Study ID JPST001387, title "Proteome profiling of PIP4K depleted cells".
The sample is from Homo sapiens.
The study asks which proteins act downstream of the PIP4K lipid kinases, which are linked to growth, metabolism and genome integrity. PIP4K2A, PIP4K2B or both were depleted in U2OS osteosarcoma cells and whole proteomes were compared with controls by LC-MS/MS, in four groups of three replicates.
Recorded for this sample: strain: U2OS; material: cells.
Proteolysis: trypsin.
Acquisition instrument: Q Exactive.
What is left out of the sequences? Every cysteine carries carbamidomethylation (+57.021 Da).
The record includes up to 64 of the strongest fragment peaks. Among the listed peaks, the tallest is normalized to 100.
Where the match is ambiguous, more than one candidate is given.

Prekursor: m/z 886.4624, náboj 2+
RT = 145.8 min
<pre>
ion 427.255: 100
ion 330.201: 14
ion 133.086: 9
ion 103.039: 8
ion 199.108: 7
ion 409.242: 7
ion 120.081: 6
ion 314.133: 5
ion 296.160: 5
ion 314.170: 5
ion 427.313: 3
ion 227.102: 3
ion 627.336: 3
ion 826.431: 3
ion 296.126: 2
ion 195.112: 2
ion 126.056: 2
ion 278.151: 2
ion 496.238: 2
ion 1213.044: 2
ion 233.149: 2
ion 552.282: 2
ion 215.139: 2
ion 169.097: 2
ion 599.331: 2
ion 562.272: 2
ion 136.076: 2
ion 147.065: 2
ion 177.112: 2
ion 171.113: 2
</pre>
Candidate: GAAPESSLITFEAAPPTL - tentative
Labelled peaks: 120.08: F immonium, 169.10: int. AP, 171.11: int. PT-CO, 195.11: int. PP, 199.11: int. PT, 215.14: y2-H2O, 227.10: int. PE, 233.15: y2, 278.15: int. PPT-H2O, 296.13: int. PES-H2O, 296.16: int. PPT, 314.13: int. PES, 330.20: y3, 409.24: y4-H2O, 427.26: y4, 627.34: int. PESSLI, 826.43: b9